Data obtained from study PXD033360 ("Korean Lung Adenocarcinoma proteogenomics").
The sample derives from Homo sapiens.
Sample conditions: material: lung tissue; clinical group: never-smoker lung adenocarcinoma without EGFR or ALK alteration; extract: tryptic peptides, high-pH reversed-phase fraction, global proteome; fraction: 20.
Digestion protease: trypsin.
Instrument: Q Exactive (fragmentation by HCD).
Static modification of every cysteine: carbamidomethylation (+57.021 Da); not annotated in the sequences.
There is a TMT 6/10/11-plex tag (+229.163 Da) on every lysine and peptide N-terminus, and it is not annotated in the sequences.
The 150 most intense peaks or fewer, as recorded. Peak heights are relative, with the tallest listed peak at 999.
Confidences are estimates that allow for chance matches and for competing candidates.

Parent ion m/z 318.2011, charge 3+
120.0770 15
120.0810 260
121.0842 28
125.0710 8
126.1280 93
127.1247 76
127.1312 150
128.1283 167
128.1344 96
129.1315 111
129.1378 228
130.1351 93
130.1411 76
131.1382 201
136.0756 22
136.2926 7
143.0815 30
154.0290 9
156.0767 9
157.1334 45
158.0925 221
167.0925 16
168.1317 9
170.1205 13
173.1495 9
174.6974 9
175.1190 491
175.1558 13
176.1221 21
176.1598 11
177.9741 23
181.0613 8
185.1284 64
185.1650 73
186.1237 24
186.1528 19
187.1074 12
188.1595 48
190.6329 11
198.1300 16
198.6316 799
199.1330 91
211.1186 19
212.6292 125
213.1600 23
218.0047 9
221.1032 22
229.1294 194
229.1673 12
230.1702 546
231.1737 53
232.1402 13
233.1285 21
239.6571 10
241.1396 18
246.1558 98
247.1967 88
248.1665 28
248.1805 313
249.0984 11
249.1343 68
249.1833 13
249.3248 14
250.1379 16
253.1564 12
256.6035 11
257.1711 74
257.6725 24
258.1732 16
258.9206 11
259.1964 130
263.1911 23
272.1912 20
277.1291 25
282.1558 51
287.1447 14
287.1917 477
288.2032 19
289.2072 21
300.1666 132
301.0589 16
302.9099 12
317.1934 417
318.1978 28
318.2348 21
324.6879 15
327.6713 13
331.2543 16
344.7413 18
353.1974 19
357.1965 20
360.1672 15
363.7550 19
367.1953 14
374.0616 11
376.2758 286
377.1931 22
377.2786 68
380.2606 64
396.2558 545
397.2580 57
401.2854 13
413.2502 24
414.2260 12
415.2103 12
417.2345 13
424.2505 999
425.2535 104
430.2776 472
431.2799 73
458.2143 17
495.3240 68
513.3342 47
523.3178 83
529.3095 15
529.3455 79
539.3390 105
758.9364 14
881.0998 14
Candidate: GHVIAAR (high, 85%)
Chemical formula: C39[13C]4H74N13[15N]O10 | Monoisotopic mass: 951.5817 Da | Mass error: -0.2 ppm | Bond coverage: 5 of 6 | Observed mass: 951.581 Da
What each peak is:
175.12 y(1) +R
246.16 y(2) +A
430.28 y(4) +IA
529.35 y(5) +V
287.19 b(1) +G
424.25 b(2) +H
212.63 b(2)^2
523.32 b(3) +V
158.09 y(1)-NH3
229.13 y(2)-NH3
300.17 y(3)-NH3
413.25 y(4)-NH3
253.16 b(3)-H2O^2
259.20 a(1)
396.26 a(2)
495.32 a(3)
143.08 AA internal
157.13 IA-CO internal
185.13 IA internal
185.17 VI-CO internal
213.16 VI internal
230.17 whole tag
126.13 reporter ion
127.12 reporter ion
127.13 reporter ion
128.13 reporter ion
128.13 reporter ion
129.13 reporter ion
129.14 reporter ion
130.14 reporter ion
130.14 reporter ion
131.14 reporter ion
176.12 y(1) 13C
231.17 whole tag 13C
397.26 a(2) 13C
425.25 b(2) 13C
431.28 y(4) 13C